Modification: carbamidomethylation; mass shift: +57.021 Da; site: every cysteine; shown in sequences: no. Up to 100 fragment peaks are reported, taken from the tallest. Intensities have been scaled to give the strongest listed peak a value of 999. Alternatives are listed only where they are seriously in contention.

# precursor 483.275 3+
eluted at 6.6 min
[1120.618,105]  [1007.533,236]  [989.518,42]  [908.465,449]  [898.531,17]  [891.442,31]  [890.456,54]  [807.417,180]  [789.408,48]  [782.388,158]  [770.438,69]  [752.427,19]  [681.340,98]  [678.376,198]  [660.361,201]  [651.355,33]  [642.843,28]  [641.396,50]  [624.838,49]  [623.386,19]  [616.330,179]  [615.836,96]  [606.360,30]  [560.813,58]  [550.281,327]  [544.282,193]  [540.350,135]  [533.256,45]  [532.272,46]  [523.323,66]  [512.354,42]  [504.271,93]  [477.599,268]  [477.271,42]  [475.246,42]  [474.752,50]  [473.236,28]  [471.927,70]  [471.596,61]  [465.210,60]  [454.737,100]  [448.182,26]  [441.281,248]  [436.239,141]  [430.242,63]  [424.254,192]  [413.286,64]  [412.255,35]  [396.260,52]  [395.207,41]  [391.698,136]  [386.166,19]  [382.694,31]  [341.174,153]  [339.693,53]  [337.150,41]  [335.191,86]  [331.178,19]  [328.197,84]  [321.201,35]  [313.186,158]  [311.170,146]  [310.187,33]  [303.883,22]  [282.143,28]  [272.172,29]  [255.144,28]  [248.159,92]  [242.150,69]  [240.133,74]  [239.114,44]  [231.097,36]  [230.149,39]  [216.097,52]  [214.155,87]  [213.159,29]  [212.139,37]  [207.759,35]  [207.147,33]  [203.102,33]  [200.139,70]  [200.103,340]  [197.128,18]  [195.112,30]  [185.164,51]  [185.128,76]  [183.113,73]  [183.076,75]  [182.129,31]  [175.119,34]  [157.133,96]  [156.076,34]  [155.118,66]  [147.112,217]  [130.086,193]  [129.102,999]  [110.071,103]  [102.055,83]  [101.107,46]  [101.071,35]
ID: KAQIVTEKNTSTK, probability 99%
Molecular formula: C61H110N18O22
Explained intensity: 78%
Bond coverage: 12 of 12
Taxon: Homo sapiens
Neutral mass: 1446.803 Da
Residues the ladder does not order: none
Labelled peaks:
mz,ion
101.071,Q immonium
101.107,a1+
102.055,E immonium
129.102,y1-H2O+
130.086,y1-NH3+
147.112,y1+
182.129,b2-H2O+
183.113,b2-NH3+
185.164,internal-IV-CO
200.103,internal-AQ
200.139,b2+
203.102,internal-TE-CO
212.139,b4-H2O++
213.159,internal-IV
214.155,internal-QI-CO
216.097,internal-NT
230.149,y2-H2O+
231.097,internal-TE
242.150,internal-QI
248.159,y2+
310.187,b3-H2O+
311.170,b3-NH3+
313.186,internal-AQI
321.201,b6++
328.197,b3+
331.178,y6-NH3++
335.191,y3+
339.693,y6++
395.207,y7-H2O++
412.255,internal-AQIV
413.286,a4+
424.254,b4-NH3+
436.239,y4+
441.281,b4+
454.737,y8++
473.236,internal-TEKN
477.271,precursor-H2O+++
477.599,precursor-NH3+++
504.271,y9++
512.354,a5+
523.323,b5-NH3+
532.272,y5-H2O+
533.256,y5-NH3+
540.350,b5+
550.281,y5+
560.813,y10++
615.836,y11-H2O++
616.330,y11-NH3++
623.386,b6-H2O+
624.838,y11++
641.396,b6+
642.843,b12-NH3++
651.355,b12++
660.361,y12++
678.376,y6+
752.427,b7-H2O+
770.438,b7+
789.408,y7-H2O+
807.417,y7+
890.456,y8-H2O+
891.442,y8-NH3+
898.531,b8+
908.465,y8+
989.518,y9-H2O+
1007.533,y9+
1120.618,y10+

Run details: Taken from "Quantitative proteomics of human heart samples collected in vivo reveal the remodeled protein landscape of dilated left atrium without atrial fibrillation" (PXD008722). Sampled organism(s): Homo sapiens. The sample: material: right atrium biopsy; clinical group: mitral valve regurgitation; fraction: 3. Cleaved with trypsin. MS2 spectra: HCD, acquired on Q Exactive.